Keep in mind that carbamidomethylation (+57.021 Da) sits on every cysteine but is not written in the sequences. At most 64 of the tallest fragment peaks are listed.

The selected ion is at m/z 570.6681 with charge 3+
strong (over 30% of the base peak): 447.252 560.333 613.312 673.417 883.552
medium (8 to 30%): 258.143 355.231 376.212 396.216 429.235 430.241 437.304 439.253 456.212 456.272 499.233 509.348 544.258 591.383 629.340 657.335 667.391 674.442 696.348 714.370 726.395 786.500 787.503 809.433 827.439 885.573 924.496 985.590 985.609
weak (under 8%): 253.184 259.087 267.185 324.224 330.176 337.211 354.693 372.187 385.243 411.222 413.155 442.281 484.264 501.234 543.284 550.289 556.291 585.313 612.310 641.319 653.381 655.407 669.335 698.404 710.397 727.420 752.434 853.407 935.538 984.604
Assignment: GLLAEELTPLILATQK
Match probability: 0.99
Monoisotopic mass: 1708.9975 Da
Explained intensity: 56%
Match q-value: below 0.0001
Fragment ions: y2-NH3 258.143; internal PLI 324.224; y6++ 337.211; b4 355.231; y3 376.212; y7-NH3++ 385.243; y4-H2O 429.235; y8++ 442.281; y4 447.252; b5 484.264; y5 560.333; b6 613.312; y6-H2O 655.407; y6 673.417; a7 698.404; b7 726.395; y7 786.500; b8-H2O 809.433; b8 827.439; y8 883.552; b9 924.496; y9 984.604

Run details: Sample details: organism: Macaca fascicularis; material: sperm. Digest: trypsin. Data acquired on timsTOF Pro.